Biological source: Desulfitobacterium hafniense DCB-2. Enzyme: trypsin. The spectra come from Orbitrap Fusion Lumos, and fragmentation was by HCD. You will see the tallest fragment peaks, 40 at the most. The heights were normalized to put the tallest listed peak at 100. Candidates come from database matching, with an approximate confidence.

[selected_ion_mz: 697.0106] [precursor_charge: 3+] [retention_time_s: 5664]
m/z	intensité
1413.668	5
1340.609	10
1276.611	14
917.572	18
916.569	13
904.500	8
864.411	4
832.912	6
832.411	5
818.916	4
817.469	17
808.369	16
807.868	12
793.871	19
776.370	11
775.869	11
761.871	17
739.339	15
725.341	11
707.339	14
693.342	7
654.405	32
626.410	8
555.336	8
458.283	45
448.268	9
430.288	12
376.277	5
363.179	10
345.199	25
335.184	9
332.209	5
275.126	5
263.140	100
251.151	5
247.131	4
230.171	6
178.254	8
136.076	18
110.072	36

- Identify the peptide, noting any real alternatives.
  (+229.16)-DIPVYSM(+15.99)C(+57.02)EHHLVPF 98%

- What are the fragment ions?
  {"y2": 263.140, "b1": 345.199, "b2": 458.283, "b3": 555.336, "b4": 654.405, "b5": 817.469, "b6": 904.500, "b9": 1340.609, "b10(2+)": 739.339, "b11(2+)": 807.868, "b12(2+)": 864.411, "b9-CH4SO": 1276.611, "b10-CH4SO": 1413.668, "a2": 430.288, "a4": 626.410, "int(HH-CO)": 247.131, "int(HL)": 251.151, "int(HH)": 275.126, "imm. H": 110.072, "imm. Y": 136.076, "intact tag": 230.171, "b11(2+) M+1": 808.369}

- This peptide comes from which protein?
  GTP cyclohydrolase 1 (folE, B8FYT0), residues 68 to 82.

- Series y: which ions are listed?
  y2.

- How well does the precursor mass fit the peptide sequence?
  Since the calculated m/z is 697.0077, the error works out to +4.2 ppm.